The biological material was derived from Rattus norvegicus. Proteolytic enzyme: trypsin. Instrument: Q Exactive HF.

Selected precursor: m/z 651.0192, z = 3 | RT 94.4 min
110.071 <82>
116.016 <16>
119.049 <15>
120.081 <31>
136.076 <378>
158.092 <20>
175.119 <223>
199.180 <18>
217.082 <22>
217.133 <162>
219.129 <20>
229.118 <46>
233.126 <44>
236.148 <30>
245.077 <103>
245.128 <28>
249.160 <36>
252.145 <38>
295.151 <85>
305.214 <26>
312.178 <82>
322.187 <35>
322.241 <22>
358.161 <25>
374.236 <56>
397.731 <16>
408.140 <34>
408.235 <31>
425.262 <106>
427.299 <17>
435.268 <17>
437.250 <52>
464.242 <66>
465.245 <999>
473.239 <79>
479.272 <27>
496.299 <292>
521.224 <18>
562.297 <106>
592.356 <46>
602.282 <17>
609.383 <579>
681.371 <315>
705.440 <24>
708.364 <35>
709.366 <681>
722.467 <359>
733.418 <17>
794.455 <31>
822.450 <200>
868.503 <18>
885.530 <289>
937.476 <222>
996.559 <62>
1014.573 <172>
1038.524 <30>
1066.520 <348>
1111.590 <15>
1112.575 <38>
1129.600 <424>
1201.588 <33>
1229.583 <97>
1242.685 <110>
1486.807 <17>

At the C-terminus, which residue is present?
Arginine (R)

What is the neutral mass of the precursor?
First m/z − 1.00728, then × 3: 1950.036 Da.

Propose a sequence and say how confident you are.
(+304.21)-C(+57.02)PFIDEYILALHR
Est. probability: 0.99
Runners-up: none close

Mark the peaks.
[(175.12, "y1 +R"), (312.18, "y2 +H"), (425.26, "y3 +L"), (496.30, "y4 +A"), (609.38, "y5 +L"), (722.47, "y6 +I"), (885.53, "y7 +Y"), (1014.57, "y8 +E"), (1129.60, "y9 +D"), (1242.69, "y10 +I"), (1486.81, "y12 +PF"), (465.25, "b1 +(+304.21)-C(+57.02)"), (562.30, "b2 +P"), (709.37, "b3 +F"), (822.45, "b4 +I"), (937.48, "b5 +D"), (1066.52, "b6 +E"), (1229.58, "b7 +Y"), (158.09, "y1-17"), (295.15, "y2-17"), (408.24, "y3-17"), (479.27, "y4-17"), (592.36, "y5-17"), (705.44, "y6-17"), (868.50, "y7-17"), (996.56, "y8-18"), (1111.59, "y9-18"), (1112.58, "y9-17"), (437.25, "a1"), (681.37, "a3"), (794.46, "a4"), (1038.52, "a6"), (1201.59, "a7"), (217.08, "int(DE-28)"), (217.13, "int(PF-28)"), (229.12, "int(ID)"), (245.08, "int(DE)"), (245.13, "int(PF)"), (322.19, "int(ALH)"), (358.16, "int(IDE)"), (408.14, "int(DEY)"), (435.27, "int(LALH)"), (473.24, "int(PFID)"), (521.22, "int(IDEY)"), (602.28, "int(PFIDE)"), (110.07, "H immonium"), (120.08, "F immonium"), (136.08, "Y immonium"), (305.21, "intact tag")]

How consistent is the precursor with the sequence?
The computed m/z is 651.0192; the error is therefore 0.0 ppm.

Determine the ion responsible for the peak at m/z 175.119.
That's y1 at m/z 175.119, in other words the last residue (R), charge 1+.